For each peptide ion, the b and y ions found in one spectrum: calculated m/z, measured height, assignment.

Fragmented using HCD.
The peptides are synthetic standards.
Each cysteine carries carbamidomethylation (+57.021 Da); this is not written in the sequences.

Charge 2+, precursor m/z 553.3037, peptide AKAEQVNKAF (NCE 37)
166.0863 649 y_1
200.1394 999 b_2
237.1234 340 y_2
271.1765 340 b_3
314.1767 240 b_6++
365.2183 430 y_3
400.2191 210 b_4
418.2191 60 y_7++
435.2456 190 b_8++
470.7642 120 b_9++
479.2613 420 y_4
517.7851 160 y_9++
528.2776 200 b_5
578.3297 180 y_5
627.3461 310 b_6
706.3882 150 y_6
741.3890 889 b_7
835.4308 140 y_7
869.4839 160 b_8
906.4680 450 y_8
940.5211 30 b_9

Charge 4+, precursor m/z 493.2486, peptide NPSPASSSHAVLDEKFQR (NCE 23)
212.1030 270 b_2
289.6741 10 y_4++
299.1350 70 b_3
303.1775 10 y_2
354.1954 559 y_5++
414.8912 30 y_10+++
443.9019 40 y_11+++
450.2459 70 y_3
468.2509 10 y_7++
472.9125 410 y_12+++
501.9232 400 y_13+++
517.7851 40 y_8++
525.6022 180 y_14+++
553.3036 90 y_9++
557.9531 999 y_15+++
586.9638 380 y_16+++
619.3148 140 y_17+++
632.3018 160 b_13++
708.8651 10 y_12++
752.3812 120 y_13++
787.8997 60 y_14++
836.4261 30 y_15++

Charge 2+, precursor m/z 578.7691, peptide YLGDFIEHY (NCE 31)
277.1547 260 b_2
319.1401 549 y_2
448.1827 270 y_3
561.2667 100 y_4
708.3351 240 y_5
823.3621 140 y_6
880.3835 999 y_7
993.4677 250 y_8

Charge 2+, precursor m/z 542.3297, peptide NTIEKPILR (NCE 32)
175.1190 160 y_1
216.0979 400 b_2
288.2030 30 y_2
313.7210 40 y_5++
329.1819 80 b_3
378.2423 30 y_6++
401.2871 20 y_3
434.7844 190 y_7++
458.2245 40 b_4
485.3082 210 y_8++
498.3398 839 y_4
626.4348 490 y_5
755.4774 999 y_6
868.5615 470 y_7
969.6091 20 y_8

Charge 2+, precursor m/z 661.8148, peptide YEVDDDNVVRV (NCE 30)
274.1874 140 y_2
293.1132 999 b_2
373.2558 130 y_3
392.1816 50 b_3
472.3242 30 y_4
515.7618 30 y_9++
586.3671 170 y_5
701.3940 150 y_6
816.4210 250 y_7
931.4479 679 y_8
1030.5164 889 y_9
1159.5590 170 y_10

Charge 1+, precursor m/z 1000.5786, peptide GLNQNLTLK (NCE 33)
147.1128 366 y_1
171.1128 239 b_2
260.1969 352 y_2
285.1557 605 b_3
361.2445 999 y_3
413.2143 478 b_4
474.3286 971 y_4
527.2573 830 b_5
588.3715 900 y_5
640.3413 915 b_6
716.4301 366 y_6
741.3890 506 b_7
830.4730 535 y_7
854.4730 225 b_8
943.5571 70 y_8

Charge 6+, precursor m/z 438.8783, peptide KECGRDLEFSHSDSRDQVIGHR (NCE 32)
156.5926 110 y_2++
175.1190 410 y_1
185.1033 50 y_3++
241.6453 50 y_4++
312.1779 140 y_2
356.5284 40 y_9+++
369.1993 999 y_3
373.6661 50 b_6++
423.8813 10 y_11+++
430.2082 50 b_7++
453.8752 20 b_11+++
469.5676 120 y_12+++
482.2834 260 y_4
494.7295 100 b_8++
498.5783 40 y_13+++
521.2281 20 b_13+++
534.2889 200 y_9++
547.6011 30 y_14+++
568.2637 60 b_9++
581.3518 20 y_5
591.8024 60 y_10++
611.7797 40 b_10++
635.3184 170 y_11++
640.6149 90 b_16+++
683.3011 70 b_17+++
703.8478 40 y_12++
747.3638 30 y_13++
960.4186 10 b_16++

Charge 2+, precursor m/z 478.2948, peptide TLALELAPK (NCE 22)
215.1390 460 b_2
244.1656 70 y_2
286.1761 110 b_3
315.2027 30 y_3
371.2289 20 y_7++
399.2602 20 b_4
427.7709 40 y_8++
428.2867 40 y_4
557.3293 90 y_5
670.4134 170 y_6
741.4505 999 y_7
854.5346 20 y_8

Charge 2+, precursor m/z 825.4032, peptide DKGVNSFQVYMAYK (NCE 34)
147.1128 709 y_1
244.1292 490 b_2
301.1506 460 b_3
310.1761 999 y_2
381.2133 639 y_3
400.2191 320 b_4
438.7141 90 b_8++
488.2484 90 b_9++
512.2537 519 y_4
514.2620 120 b_5
569.7800 40 b_10++
601.2940 60 b_6
635.3002 30 b_11++
670.8188 10 b_12++
675.3171 629 y_5
748.3624 80 b_7
767.8898 110 y_13++
774.3855 280 y_6
876.4210 160 b_8
902.4440 190 y_7
975.4894 270 b_9
1049.5125 180 y_8
1136.5444 200 y_9
1138.5527 140 b_10
1250.5874 290 y_10
1269.5933 50 b_11
1340.6304 50 b_12
1349.6559 60 y_11
1406.6772 140 y_12

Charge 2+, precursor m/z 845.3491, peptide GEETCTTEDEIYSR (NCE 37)
175.1190 340 y_1
187.0713 999 b_2
262.1510 300 y_2
316.1139 210 b_3
417.1616 140 b_4
425.2143 589 y_3
538.2984 470 y_4
667.3409 909 y_5
782.3679 629 y_6
911.4105 519 y_7
1012.4582 869 y_8
1113.5059 919 y_9
1273.5365 500 y_10
1374.5842 220 y_11
1503.6268 50 y_12

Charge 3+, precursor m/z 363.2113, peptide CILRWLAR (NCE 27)
175.1190 120 y_1
246.1561 160 y_2
351.2139 180 y_5++
359.2401 90 y_3
407.7560 999 y_6++
464.2980 350 y_7++
545.3195 80 y_4

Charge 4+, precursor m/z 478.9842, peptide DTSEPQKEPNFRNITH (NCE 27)
129.0659 20 y_2++
156.0768 280 y_1
217.0819 220 b_2
257.1244 20 y_2
333.5104 10 y_8+++
419.2229 10 y_10+++
461.9091 10 y_11+++
484.2514 20 y_4
494.2600 999 y_12+++
499.7620 230 y_8++
537.2742 40 y_13+++
564.2833 60 y_9++
566.2849 719 y_14+++
599.9675 100 y_15+++
628.3307 110 y_10++
692.3600 20 y_11++
740.8864 220 y_12++
998.5167 10 y_8